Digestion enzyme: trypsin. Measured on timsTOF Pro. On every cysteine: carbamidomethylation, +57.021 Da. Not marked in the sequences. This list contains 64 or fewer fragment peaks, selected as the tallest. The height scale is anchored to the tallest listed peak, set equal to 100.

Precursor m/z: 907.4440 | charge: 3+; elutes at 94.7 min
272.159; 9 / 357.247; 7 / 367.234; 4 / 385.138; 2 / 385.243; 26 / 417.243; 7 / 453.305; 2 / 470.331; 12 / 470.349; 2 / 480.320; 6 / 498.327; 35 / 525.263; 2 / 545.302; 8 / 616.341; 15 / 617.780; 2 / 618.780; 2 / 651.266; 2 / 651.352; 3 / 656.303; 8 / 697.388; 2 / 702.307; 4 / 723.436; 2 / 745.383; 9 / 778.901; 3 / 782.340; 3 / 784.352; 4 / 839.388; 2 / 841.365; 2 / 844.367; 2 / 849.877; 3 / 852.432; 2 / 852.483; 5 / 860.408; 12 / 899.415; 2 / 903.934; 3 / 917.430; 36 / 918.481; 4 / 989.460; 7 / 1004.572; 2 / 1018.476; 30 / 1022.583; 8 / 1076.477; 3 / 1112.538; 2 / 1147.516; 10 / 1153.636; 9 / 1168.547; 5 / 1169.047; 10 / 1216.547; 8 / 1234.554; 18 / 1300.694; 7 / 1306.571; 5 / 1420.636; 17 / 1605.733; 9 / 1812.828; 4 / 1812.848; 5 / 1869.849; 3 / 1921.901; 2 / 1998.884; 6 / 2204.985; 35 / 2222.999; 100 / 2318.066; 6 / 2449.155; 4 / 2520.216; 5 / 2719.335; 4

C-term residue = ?
Arginine, R.

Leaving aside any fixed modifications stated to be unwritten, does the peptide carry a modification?
Negative.

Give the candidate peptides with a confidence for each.
1. SIALLPQEGIMFWSETGDEAQIER (very strong, 99%)

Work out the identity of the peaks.
  272.159 b3
  357.247 a4
  367.234 b4-H2O
  385.243 b4
  417.243 y3
  470.331 a5
  480.320 b5-H2O
  498.327 b5
  525.263 int PQEGI
  545.302 y4
  616.341 y5
  617.780 y11^2
  656.303 int PQEGIM
  702.307 y12-NH3^2
  723.436 b7
  745.383 y6
  784.352 y13^2
  841.365 y14-NH3^2
  849.877 y14^2
  852.483 b8
  860.408 y7
  899.415 y8-H2O
  917.430 y8
  1004.572 b10-H2O
  1018.476 y9
  1022.583 b10
  1147.516 y10
  1153.636 b11
  1168.547 y20^2
  1169.047 y20^2 isotope
  1216.547 y11-H2O
  1234.554 y11
  1300.694 b12
  1420.636 y12
  2204.985 y19-H2O
  2222.999 y19
  2318.066 y20-H2O
  2449.155 y21
  2520.216 y22

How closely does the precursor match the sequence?
Since the calculated m/z is 907.4461, the error works out to -2.3 ppm.